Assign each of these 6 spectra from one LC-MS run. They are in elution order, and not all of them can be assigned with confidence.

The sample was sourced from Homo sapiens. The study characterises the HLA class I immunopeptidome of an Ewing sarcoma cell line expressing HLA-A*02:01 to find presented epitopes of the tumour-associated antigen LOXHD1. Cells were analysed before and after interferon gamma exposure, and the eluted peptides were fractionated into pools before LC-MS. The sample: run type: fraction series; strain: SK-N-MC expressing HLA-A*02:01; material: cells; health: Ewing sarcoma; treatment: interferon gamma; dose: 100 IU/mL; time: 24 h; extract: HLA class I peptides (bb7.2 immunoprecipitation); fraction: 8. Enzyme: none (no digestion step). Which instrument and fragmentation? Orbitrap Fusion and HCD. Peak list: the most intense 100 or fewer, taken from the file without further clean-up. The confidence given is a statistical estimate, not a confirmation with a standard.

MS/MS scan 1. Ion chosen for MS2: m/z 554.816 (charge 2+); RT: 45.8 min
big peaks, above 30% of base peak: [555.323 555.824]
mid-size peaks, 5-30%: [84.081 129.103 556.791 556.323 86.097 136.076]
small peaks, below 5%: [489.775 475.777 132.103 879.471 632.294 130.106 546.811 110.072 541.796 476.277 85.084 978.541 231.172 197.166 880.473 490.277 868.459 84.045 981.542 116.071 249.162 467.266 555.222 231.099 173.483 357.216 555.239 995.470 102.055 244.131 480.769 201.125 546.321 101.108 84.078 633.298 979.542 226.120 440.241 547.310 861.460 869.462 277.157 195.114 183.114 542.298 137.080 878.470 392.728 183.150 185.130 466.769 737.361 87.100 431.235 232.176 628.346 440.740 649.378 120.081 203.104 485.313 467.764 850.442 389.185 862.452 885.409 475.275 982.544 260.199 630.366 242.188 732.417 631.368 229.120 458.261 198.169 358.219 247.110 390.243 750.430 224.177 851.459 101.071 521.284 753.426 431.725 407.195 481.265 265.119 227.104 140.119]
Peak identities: 132.103 (y1) | 231.172 (y2) | 242.188 (b2) | 357.216 (b3) | 485.313 (b4) | 878.470 (b7) | 224.177 (b2-H2O) | 630.366 (b5-H2O) | 101.108 (a1) | 84.045 (imm. E-H2O) | 84.081 (imm. K-NH3) | 86.097 (imm. L/I) | 102.055 (imm. E) | 136.076 (imm. Y) | 85.084 (imm. K-NH3 iso1) | 87.100 (imm. L/I iso1) | 137.080 (imm. Y iso1) | 232.176 (y2 iso1) | 358.219 (b3 iso1)
Possible peptides:
  KIDKYTEVL, probability 98%
PTMs: none
Stretches of unproven order: K1-I2, Y5-E7

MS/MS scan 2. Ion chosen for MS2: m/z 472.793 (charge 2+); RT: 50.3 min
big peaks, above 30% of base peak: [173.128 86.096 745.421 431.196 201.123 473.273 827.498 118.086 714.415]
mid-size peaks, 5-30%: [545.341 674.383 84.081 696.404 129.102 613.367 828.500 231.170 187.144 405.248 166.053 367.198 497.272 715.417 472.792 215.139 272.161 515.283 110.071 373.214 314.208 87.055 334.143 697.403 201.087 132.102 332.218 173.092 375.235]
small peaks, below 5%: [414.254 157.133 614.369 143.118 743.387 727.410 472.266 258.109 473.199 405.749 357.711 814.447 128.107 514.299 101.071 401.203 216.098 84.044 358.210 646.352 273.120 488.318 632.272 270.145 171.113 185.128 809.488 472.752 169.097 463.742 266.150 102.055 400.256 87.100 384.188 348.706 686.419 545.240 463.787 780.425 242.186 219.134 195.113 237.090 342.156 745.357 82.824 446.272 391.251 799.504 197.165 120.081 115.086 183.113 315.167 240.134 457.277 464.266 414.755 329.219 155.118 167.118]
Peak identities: 118.086 (y1) | 231.170 (y2) | 332.218 (y3) | 242.186 (b2) | 329.219 (b3) | 457.277 (b4) | 514.299 (b5) | 613.367 (b6) | 714.415 (b7) | 357.711 (b7^2) | 827.498 (b8) | 414.254 (b8^2) | 314.208 (y3-H2O) | 497.272 (b5-NH3) | 696.404 (b7-H2O) | 348.706 (b7-H2O^2) | 809.488 (b8-H2O) | 405.248 (b8-H2O^2) | 686.419 (a7) | 799.504 (a8) | 463.787 (precursor-H2O^2) | 472.792 (precursor^2) | 273.120 (int(SQG)) | 84.044 (imm. Q-NH3) | 84.081 (imm. K-NH3) | 86.096 (imm. L/I) | 101.071 (imm. Q) | 87.100 (imm. L/I iso1) | 358.210 (b7^2 iso1) | 405.749 (b8-H2O^2 iso1) | 414.755 (b8^2 iso1) | 614.369 (b6 iso1) | 697.403 (b7-H2O iso1) | 715.417 (b7 iso1) | 828.500 (b8 iso1)
Possible peptides:
  KLSQGVTLV, probability 99%
PTMs: none
Stretches of unproven order: K1-L2
Probable second peptide in the scan: SLISNPPAM[+15.9949], charge 2, m/z 473.24; its peaks: 166.053 (y1) | 201.123 (b2) | 237.090 (y2) | 334.143 (y3) | 431.196 (y4) | 515.283 (b5) | 545.240 (y5) | 632.272 (y6) | 745.357 (y7) | 780.425 (b8)

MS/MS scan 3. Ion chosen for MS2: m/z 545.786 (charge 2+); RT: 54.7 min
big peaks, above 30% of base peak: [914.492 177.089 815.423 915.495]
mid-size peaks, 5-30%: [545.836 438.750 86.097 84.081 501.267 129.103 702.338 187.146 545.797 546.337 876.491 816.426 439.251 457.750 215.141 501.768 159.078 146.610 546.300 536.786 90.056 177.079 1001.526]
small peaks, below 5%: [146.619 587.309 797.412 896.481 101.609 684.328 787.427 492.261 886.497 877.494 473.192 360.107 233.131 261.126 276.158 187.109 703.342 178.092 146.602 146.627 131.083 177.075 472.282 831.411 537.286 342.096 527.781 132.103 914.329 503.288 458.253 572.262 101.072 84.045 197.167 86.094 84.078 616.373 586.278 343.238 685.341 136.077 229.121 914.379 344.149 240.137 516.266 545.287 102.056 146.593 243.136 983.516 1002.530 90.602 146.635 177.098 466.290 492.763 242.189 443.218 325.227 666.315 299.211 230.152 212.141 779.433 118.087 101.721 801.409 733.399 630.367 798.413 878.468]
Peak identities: 90.056 (y1) | 177.089 (y2) | 276.158 (y3) | 230.152 (b2) | 343.238 (b3) | 472.282 (b4) | 587.309 (b5) | 702.338 (b6) | 815.423 (b7) | 914.492 (b8) | 457.750 (b8^2) | 1001.526 (b9) | 501.267 (b9^2) | 159.078 (y2-H2O) | 212.141 (b2-H2O) | 325.227 (b3-H2O) | 684.328 (b6-H2O) | 797.412 (b7-H2O) | 896.481 (b8-H2O) | 983.516 (b9-H2O) | 492.261 (b9-H2O^2) | 787.427 (a7) | 886.497 (a8) | 536.786 (precursor-H2O^2) | 187.109 (int(VS)) | 229.121 (int(DL)) | 243.136 (int(IE)) | 342.096 (int(EDD-H2O)) | 344.149 (int(DDL)) | 360.107 (int(EDD)) | 443.218 (int(DDLV)) | 473.192 (int(IEDD)) | 84.045 (imm. E-H2O) | 84.081 (imm. K-NH3) | 86.097 (imm. L/I) | 102.056 (imm. E) | 178.092 (y2 iso1) | 458.253 (b8^2 iso1) | 492.763 (b9-H2O^2 iso1) | 501.768 (b9^2 iso1) | 537.286 (precursor-H2O^2 iso1) | 703.342 (b6 iso1) | 798.413 (b7-H2O iso1) | 816.426 (b7 iso1) | 915.495 (b8 iso1) | 1002.530 (b9 iso1)
Possible peptides:
  KTIEDDLVSA, probability 99%
PTMs: none
Stretches of unproven order: K1-T2
Probable second peptide in the scan: TLPYIKQEV, charge 2, m/z 545.81; its peaks: 118.087 (y1) | 215.141 (b2) | 503.288 (y4) | 616.373 (y5) | 779.433 (y6) | 876.491 (y7)

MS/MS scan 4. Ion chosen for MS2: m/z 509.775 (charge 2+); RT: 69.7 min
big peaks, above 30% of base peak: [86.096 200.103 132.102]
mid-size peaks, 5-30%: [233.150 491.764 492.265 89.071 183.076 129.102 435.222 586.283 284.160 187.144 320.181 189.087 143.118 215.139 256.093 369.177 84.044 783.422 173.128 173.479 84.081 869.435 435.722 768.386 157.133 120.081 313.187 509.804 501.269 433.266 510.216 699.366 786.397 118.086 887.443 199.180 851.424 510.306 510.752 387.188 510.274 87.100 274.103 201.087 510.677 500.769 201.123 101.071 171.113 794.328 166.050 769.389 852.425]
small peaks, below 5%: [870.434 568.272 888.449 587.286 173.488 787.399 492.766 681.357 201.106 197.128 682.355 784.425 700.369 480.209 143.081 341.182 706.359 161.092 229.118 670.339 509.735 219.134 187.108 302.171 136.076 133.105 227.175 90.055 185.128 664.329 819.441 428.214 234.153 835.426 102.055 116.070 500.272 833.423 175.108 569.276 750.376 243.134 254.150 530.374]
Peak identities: 132.102 (y1) | 233.150 (y2) | 320.181 (y3) | 433.266 (y4) | 706.359 (y7) | 819.441 (y8) | 200.103 (b2) | 313.187 (b3) | 428.214 (b4) | 586.283 (b6) | 699.366 (b7) | 786.397 (b8) | 887.443 (b9) | 215.139 (y2-H2O) | 302.171 (y3-H2O) | 183.076 (b2-NH3) | 568.272 (b6-H2O) | 681.357 (b7-H2O) | 768.386 (b8-H2O) | 869.435 (b9-H2O) | 500.769 (precursor-H2O^2) | 161.092 (int(ST-CO)) | 173.128 (int(LS-CO)) | 189.087 (int(ST)) | 201.123 (int(LS)) | 229.118 (int(ID)) | 256.093 (int(DGT-H2O)) | 274.103 (int(DGT)) | 387.188 (int(IDGT)) | 84.044 (imm. Q-NH3) | 86.096 (imm. L/I) | 101.071 (imm. Q) | 87.100 (imm. L/I iso1) | 133.105 (y1 iso1) | 201.106 (b2 iso1) | 234.153 (y2 iso1) | 569.276 (b6-H2O iso1) | 587.286 (b6 iso1) | 700.369 (b7 iso1) | 769.389 (b8-H2O iso1) | 787.399 (b8 iso1) | 870.434 (b9-H2O iso1) | 888.449 (b9 iso1)
Possible peptides:
  AQIDGTLSTI, probability 99%
PTMs: none
Stretches of unproven order: A1-Q2, G5-T6

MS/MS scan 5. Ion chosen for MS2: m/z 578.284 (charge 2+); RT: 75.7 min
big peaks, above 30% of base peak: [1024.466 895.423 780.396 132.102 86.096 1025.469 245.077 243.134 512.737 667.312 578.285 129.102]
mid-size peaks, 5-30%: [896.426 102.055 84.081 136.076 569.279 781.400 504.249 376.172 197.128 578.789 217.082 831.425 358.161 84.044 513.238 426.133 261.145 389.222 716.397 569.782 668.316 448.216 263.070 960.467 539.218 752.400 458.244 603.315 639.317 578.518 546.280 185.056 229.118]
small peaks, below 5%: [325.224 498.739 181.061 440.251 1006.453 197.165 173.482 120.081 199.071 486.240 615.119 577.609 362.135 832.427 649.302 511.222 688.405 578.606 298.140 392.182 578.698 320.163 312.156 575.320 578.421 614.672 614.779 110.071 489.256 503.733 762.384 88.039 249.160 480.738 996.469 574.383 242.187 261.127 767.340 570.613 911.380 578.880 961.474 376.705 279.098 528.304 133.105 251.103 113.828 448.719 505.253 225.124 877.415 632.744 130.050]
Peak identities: 132.102 (y1) | 261.145 (y2) | 376.172 (y3) | 489.256 (y4) | 767.340 (y6) | 242.187 (b2) | 389.222 (b3) | 504.249 (b4) | 667.312 (b5) | 780.396 (b6) | 895.423 (b7) | 448.216 (b7^2) | 1024.466 (b8) | 512.737 (b8^2) | 243.134 (y2-H2O) | 358.161 (y3-H2O) | 325.224 (b3-CH4SO) | 440.251 (b4-CH4SO) | 486.240 (b4-H2O) | 603.315 (b5-CH4SO) | 649.302 (b5-H2O) | 716.397 (b6-CH4SO) | 762.384 (b6-H2O) | 831.425 (b7-CH4SO) | 877.415 (b7-H2O) | 960.467 (b8-CH4SO) | 1006.453 (b8-H2O) | 503.733 (b8-H2O^2) | 639.317 (a5) | 752.400 (a6) | 996.469 (a8) | 569.279 (precursor-H2O^2) | 578.285 (precursor^2) | 217.082 (int(DE-CO)) | 229.118 (int(ID)) | 245.077 (int(DE)) | 251.103 (int(DY-CO)) | 261.127 (int(LM[+15.9949])) | 263.070 (int(M[+15.9949]D)) | 279.098 (int(DY)) | 392.182 (int(DYI)) | 426.133 (int(M[+15.9949]DY)) | 539.218 (int(LM[+15.9949]DY)) | 84.044 (imm. E-H2O) | 84.081 (imm. K-NH3) | 86.096 (imm. L/I) | 88.039 (imm. D) | 102.055 (imm. E) | 136.076 (imm. Y) | 133.105 (y1 iso1) | 448.719 (b7^2 iso1) | 505.253 (b4 iso1) | 513.238 (b8^2 iso1) | 569.782 (precursor-H2O^2 iso1) | 668.316 (b5 iso1) | 781.400 (b6 iso1) | 832.427 (b7-CH4SO iso1) | 896.426 (b7 iso1) | 961.474 (b8-CH4SO iso1) | 1025.469 (b8 iso1)
Possible peptides:
  KLM[+15.9949]DYIDEL, probability 99%
PTMs: oxidation on M3
Stretches of unproven order: K1-L2

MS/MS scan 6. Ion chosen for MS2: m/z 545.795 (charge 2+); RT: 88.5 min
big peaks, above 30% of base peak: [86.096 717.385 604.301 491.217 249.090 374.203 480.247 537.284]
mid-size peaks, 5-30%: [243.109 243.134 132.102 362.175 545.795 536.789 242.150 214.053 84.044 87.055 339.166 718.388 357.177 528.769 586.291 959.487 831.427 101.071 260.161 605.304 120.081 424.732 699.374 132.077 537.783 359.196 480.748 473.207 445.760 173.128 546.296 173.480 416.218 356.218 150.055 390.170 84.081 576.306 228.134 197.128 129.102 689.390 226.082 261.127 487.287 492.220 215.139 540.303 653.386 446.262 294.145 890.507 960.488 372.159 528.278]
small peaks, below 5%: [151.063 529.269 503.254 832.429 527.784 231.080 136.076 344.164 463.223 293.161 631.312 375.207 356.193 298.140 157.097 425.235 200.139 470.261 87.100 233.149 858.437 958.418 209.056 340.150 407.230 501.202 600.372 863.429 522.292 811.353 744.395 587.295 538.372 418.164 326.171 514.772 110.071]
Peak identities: 132.102 (y1) | 260.161 (y2) | 374.203 (y3) | 487.287 (y4) | 600.372 (y5) | 249.090 (b2) | 362.175 (b3) | 491.217 (b4) | 604.301 (b5) | 717.385 (b6) | 831.427 (b7) | 959.487 (b8) | 242.150 (y2-H2O) | 243.134 (y2-NH3) | 356.193 (y3-H2O) | 357.177 (y3-NH3) | 470.261 (y4-NH3) | 231.080 (b2-H2O) | 344.164 (b3-H2O) | 473.207 (b4-H2O) | 540.303 (b5-CH4SO) | 586.291 (b5-H2O) | 653.386 (b6-CH4SO) | 699.374 (b6-H2O) | 463.223 (a4) | 576.306 (a5) | 689.390 (a6) | 536.789 (precursor-H2O^2) | 537.284 (precursor-NH3^2) | 545.795 (precursor^2) | 200.139 (int(IN-CO)) | 228.134 (int(IN)) | 243.109 (int(NQ)) | 261.127 (int(M[+15.9949]L)) | 356.218 (int(LEL)) | 372.159 (int(M[+15.9949]LE-H2O)) | 390.170 (int(M[+15.9949]LE)) | 503.254 (int(M[+15.9949]LEL)) | 84.044 (imm. E-H2O) | 86.096 (imm. L/I) | 87.055 (imm. N) | 101.071 (imm. Q) | 87.100 (imm. L/I iso1) | 375.207 (y3 iso1) | 492.220 (b4 iso1) | 537.783 (precursor-NH3^2 iso1) | 546.296 (precursor^2 iso1) | 587.295 (b5-H2O iso1) | 605.304 (b5 iso1) | 718.388 (b6 iso1) | 832.429 (b7 iso1) | 960.488 (b8 iso1)
Possible peptides:
  TM[+15.9949]LELINQL, probability 50%
  TM[+15.9949]LELLNQL, probability 50%